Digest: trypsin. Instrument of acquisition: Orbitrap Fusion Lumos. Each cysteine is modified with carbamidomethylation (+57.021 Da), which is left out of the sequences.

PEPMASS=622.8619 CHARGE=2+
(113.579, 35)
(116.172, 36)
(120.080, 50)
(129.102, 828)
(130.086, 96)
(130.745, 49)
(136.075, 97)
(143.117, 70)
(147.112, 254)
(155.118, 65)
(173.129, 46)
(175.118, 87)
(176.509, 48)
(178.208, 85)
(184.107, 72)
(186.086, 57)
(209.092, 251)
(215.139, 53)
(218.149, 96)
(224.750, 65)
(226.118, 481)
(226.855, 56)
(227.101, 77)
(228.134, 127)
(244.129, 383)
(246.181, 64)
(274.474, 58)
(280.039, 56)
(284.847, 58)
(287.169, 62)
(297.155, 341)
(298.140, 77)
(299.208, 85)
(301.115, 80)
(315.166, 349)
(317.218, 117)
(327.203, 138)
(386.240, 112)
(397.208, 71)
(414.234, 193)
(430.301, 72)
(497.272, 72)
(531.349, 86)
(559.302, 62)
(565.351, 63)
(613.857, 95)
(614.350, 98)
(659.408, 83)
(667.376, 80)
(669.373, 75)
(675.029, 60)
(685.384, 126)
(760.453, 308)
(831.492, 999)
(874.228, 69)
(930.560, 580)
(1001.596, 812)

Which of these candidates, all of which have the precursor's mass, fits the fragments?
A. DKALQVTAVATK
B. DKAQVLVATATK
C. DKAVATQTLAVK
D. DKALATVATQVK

C
b and y ion matches: 7 for A, 6 for B, 14 for C and 7 for D.

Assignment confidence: firm, 99%
Marked peaks:
ion	m/z
y8	831.492
y1-H2O	129.102
y10	1001.596
y9	930.560
b2-H2O	226.118
b2	244.129
b3	315.166
b3-H2O	297.155
y7	760.453
y1	147.112
b4	414.234
y3	317.218
a4	386.240
prec-NH3++	614.350
y1-NH3	130.086
prec-H2O++	613.857
y5	531.349
y3-H2O	299.208
y6	659.408
b3-NH3	298.140
b2-NH3	227.101
y4	430.301
b4-NH3	397.208
y2	246.181
y11++	565.351
a3	287.169
int. TL	215.139